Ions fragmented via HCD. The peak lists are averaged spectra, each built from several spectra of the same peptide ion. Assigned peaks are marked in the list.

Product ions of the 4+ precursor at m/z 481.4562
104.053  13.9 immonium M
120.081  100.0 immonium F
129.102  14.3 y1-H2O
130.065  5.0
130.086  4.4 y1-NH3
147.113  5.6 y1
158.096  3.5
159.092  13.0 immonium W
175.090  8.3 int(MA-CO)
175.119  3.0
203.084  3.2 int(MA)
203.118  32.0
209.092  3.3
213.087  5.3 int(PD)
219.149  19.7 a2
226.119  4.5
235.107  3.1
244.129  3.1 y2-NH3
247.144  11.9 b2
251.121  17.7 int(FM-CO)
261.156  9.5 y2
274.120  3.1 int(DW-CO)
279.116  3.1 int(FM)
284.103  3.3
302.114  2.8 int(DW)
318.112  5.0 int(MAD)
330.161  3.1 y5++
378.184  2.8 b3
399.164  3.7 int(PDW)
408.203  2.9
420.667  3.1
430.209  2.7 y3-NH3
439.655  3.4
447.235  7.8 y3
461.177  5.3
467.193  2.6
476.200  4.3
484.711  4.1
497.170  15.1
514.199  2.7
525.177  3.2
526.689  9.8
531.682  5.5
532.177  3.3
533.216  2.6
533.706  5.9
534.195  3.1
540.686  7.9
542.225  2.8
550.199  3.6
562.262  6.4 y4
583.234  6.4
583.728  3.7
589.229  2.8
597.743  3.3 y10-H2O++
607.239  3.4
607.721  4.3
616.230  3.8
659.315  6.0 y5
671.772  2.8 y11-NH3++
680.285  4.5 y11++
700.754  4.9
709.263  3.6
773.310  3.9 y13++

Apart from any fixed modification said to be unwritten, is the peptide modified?
Yes. Modification entry: a potassium ion in place of a proton on E7.

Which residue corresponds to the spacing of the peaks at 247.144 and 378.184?
The separation is 131.040, consistent with methionine (M) at residue mass 131.040.

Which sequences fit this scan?
VFMADFEDSLAPDWNK, carrying a potassium ion in place of a proton (+37.956 Da) at an undetermined site (0.99)